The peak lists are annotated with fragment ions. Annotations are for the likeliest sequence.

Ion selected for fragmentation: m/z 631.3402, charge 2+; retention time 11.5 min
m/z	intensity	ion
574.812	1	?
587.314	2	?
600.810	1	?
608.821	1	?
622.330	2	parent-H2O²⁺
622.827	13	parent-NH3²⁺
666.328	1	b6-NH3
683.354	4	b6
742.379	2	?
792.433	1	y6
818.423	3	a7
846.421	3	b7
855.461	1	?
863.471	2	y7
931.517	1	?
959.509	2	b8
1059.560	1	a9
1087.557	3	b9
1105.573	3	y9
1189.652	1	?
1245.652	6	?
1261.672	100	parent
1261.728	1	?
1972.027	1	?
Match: RNQAVNYIQR
How sure: 0.99
Other candidates: n/a
Formula: C53H88N20O16 | Monoisotopic mass: 1260.6687 Da | Precursor mass error: -2.3 ppm | Matched intensity: 88% | Bonds covered: 7 of 9 | Protein match: Complement C3 isoform X1 (LOC106564830, A0A1S3L7F1) | Location: 1032-1041 | Neutral mass: 1260.666 Da

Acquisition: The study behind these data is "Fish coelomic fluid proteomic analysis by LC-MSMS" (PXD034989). The sample was digested using trypsin. MS/MS acquired on timsTOF Pro.